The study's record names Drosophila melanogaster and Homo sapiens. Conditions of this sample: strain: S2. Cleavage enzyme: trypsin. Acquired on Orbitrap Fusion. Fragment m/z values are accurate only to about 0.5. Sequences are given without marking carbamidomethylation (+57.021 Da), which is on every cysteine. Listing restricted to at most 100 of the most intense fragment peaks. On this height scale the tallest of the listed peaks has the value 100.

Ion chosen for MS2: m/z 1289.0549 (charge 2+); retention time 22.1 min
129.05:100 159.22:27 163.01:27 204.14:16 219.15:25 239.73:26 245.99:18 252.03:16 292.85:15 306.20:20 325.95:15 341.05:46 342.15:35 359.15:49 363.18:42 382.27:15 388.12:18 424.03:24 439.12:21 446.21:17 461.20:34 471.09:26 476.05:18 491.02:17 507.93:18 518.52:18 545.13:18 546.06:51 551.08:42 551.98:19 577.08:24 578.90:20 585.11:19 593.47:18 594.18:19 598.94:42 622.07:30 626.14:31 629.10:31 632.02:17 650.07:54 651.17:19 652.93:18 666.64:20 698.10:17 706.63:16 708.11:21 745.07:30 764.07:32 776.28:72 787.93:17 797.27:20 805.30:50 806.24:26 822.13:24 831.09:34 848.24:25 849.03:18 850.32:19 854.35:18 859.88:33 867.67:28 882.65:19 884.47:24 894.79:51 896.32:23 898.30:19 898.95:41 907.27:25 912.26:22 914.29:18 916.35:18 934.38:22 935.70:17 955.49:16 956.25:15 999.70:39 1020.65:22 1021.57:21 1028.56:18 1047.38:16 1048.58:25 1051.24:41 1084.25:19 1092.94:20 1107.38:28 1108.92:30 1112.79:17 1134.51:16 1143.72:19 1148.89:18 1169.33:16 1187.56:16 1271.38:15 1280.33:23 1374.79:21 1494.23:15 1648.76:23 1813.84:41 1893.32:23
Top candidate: SGYKDVDFGDSDNENEPDAYLAR (confident, 99%)
Calculated monoisotopic mass: 2576.0939 Da; Precursor error: +0.5 ppm; Matched intensity: 19%; Taxon: Drosophila melanogaster; Residues the ladder does not order: S1-D5, D7-F8, G9-D10, S11-E14, A19-Y20, A22-R23
Peak identities: 245.99 = y2 | 341.05 = y3-H2O | 359.15 = y3 | 551.08 = b5 | 551.98 = b5 M+1 | 593.47 = y5 | 622.07 = a6 | 650.07 = b6 | 651.17 = b6 M+1 | 708.11 = y6 | 805.30 = y7 | 806.24 = y7 M+1 | 912.26 = b8 | 916.35 = y8-H2O | 934.38 = y8 | 1048.58 = y9 | 1084.25 = b10